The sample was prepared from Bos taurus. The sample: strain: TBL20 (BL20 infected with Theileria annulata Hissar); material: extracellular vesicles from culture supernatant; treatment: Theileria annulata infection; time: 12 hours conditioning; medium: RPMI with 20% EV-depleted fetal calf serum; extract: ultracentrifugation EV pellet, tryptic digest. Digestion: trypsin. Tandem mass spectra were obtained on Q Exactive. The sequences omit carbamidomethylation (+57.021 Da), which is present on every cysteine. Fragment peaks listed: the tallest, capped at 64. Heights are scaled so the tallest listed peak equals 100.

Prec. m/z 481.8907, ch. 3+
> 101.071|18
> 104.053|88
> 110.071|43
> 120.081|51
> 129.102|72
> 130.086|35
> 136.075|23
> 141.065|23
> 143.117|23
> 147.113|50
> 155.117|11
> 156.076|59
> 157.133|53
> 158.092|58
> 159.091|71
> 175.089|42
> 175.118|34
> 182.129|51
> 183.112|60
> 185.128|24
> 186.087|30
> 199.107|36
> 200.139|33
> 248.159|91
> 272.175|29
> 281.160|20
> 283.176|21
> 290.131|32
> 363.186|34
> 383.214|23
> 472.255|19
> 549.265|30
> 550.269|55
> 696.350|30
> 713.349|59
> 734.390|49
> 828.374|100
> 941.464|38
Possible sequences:
* NAMWIDCGIHAR: confident
Mods: only the fixed ones
Chemical formula: C61H94N20O17S2
Calculated mass: 1442.6547 Da
Precursor mass error: -3.1 ppm
Matched intensity: 34%
Protein's organism: Bos taurus
Neutral mass: 1442.650 Da
Peak annotations: 104.053 -> Imm-M, 110.071 -> Imm-H, 158.092 -> a2, 159.091 -> Imm-W, 175.118 -> y1, 186.087 -> b2, 383.214 -> y3, 713.349 -> y6, 828.374 -> y7, 941.464 -> y8